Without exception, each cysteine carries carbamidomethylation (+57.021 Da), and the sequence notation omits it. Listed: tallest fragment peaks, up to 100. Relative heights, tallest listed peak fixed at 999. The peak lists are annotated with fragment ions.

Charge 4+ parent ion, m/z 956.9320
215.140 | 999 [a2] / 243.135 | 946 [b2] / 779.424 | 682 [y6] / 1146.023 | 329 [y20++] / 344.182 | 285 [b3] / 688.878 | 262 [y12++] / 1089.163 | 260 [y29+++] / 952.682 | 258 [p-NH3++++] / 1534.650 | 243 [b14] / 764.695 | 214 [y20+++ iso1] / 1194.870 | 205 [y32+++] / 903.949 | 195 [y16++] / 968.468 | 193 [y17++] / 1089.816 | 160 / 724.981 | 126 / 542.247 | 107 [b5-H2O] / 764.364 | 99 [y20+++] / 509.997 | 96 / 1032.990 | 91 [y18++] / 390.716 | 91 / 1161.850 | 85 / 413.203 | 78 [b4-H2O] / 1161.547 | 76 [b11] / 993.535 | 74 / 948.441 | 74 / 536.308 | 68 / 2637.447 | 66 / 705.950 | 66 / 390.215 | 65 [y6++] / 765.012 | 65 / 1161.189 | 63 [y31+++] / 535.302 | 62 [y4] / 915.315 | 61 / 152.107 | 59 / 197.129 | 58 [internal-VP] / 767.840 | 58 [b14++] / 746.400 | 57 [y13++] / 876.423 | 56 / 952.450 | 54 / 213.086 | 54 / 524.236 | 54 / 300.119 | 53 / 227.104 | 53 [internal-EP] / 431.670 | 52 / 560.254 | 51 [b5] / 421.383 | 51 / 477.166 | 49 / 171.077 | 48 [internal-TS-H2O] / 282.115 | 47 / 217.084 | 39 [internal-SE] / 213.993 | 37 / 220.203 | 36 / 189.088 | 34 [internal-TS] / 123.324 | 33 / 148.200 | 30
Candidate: LETSEGTSAQ(+0.98)RDEEPEEEGEEDLRDGGVPFFVNR
Posterior probability: 90%
Alternative assignments: nothing close
PTMs: deamidation on Q10; Elemental formula: C159H242N44O66; Calculated monoisotopic mass: 3823.6933 Da; Error: +1.5 ppm; Cleavages seen: 12 of 33; Protein match: Tubulinyl-Tyr carboxypeptidase 1 (VASH1, Q7L8A9); Taxon: Homo sapiens; Measured neutral mass: 3823.699 Da

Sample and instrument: Sample organism: Homo sapiens. Protein cleavage by trypsin. Acquired with HCD fragmentation.